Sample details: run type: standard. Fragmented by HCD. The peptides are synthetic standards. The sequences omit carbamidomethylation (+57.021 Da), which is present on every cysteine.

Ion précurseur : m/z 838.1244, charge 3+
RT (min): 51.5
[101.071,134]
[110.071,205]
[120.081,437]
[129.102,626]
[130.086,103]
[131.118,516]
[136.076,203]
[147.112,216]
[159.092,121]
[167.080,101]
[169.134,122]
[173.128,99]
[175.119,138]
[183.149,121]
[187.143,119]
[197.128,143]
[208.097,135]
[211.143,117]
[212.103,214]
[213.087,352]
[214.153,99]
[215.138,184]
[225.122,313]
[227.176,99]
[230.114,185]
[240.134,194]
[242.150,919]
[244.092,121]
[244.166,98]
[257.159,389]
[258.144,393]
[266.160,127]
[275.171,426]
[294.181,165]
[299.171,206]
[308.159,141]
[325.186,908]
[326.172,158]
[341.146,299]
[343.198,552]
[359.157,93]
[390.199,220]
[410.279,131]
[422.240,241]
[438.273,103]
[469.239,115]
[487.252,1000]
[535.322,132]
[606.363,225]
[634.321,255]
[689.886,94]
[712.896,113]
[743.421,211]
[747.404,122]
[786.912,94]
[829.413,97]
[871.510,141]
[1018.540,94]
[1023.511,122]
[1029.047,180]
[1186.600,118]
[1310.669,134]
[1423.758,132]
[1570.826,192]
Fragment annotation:
101.071,Imm-Q
110.071,Imm-H
120.081,Imm-F
129.102,y1-18
130.086,y1-17
136.076,Imm-Y
147.112,y1
169.134,int(PV-28)
183.149,int(LP-28)
187.143,int(TL-28)
197.128,int(PV)
211.143,int(LP)
212.103,int(QT-18)
213.087,int(PD)
214.153,a2
215.138,int(TL)
225.122,b2-17
230.114,int(QT)
242.150,b2
244.092,int(DQ)
257.159,y2-18
258.144,y2-17
266.160,int(HK)
275.171,y2
294.181,int(PPV)
325.186,b3-18
326.172,b3-17
341.146,int(PDQ)
343.198,b3
390.199,y3
422.240,int(PPVQ)
438.273,b4-18
469.239,y4-18
487.252,y4
535.322,b5-18
606.363,int(PPVQLA)
634.321,y5
747.404,y6
1023.511,y8
1029.047,y17(2+)
Suggested sequence: LQTLPPVQLAHKYFELFPDQK
ID confidence: confident
Alternative assignments: none
PTMs: none
Molecular formula: C120H182N28O31
Bond coverage: 10 of 20
Order not shown by the fragments: L1-Q2, P5-Y13, F14-E15